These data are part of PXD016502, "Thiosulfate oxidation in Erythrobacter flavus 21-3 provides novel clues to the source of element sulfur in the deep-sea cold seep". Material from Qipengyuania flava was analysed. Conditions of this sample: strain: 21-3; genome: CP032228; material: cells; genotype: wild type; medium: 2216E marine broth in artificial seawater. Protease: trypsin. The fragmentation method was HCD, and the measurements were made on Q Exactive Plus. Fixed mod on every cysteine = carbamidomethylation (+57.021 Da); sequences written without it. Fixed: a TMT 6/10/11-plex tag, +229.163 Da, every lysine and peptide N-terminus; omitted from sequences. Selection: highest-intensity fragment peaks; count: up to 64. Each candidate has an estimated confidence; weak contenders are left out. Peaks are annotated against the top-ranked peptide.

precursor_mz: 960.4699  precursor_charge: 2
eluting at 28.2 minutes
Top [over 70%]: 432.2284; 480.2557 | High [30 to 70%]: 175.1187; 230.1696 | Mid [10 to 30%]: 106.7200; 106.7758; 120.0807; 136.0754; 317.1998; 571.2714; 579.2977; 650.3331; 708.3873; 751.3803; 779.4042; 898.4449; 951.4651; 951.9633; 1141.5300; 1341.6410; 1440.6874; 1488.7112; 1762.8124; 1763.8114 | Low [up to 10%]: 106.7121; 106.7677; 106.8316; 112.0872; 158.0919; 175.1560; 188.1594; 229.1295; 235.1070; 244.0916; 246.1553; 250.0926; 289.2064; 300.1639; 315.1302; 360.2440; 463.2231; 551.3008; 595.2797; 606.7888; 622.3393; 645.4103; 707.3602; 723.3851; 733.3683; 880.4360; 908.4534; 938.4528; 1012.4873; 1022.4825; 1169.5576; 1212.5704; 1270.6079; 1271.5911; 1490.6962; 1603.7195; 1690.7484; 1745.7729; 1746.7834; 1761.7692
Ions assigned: 175.1187 [y1 +R], 246.1553 [y2 +A], 480.2557 [y4 +YA], 595.2797 [y5 +D], 779.4042 [y7 +AL], 908.4534 [y8 +E], 1022.4825 [y9 +N], 1169.5576 [y10 +F], 1270.6079 [y11 +T], 1341.6410 [y12 +A], 1488.7112 [y13 +F], 317.1998 [b1 +S], 432.2284 [b2 +D], 579.2977 [b3 +F], 650.3331 [b4 +A], 751.3803 [b5 +T], 898.4449 [b6 +F], 1012.4873 [b7 +N], 1141.5300 [b8 +E], 1212.5704 [b9 +A], 1440.6874 [b11 +LD], 158.0919 [y1-NH3], 229.1295 [y2-NH3], 300.1639 [y3-NH3], 463.2231 [y4-NH3], 733.3683 [b5-H2O], 880.4360 [b6-H2O], 289.2064 [a1], 551.3008 [a3], 622.3393 [a4], 723.3851 [a5], 951.4651 [precursor-H2O++], 951.9633 [precursor-NH3++], 235.1070 [internal-YA], 244.0916 [internal-NE], 315.1302 [internal-NEA], 112.0872 [immonium R-NH3], 120.0807 [immonium F], 136.0754 [immonium Y], 230.1696 [tag ion]
Candidate: SDFATFNEALDYAAR
Estimated probability: 99%
Modifications: only the fixed ones
Mass error: -0.6 ppm
Share of listed intensity explained: 77%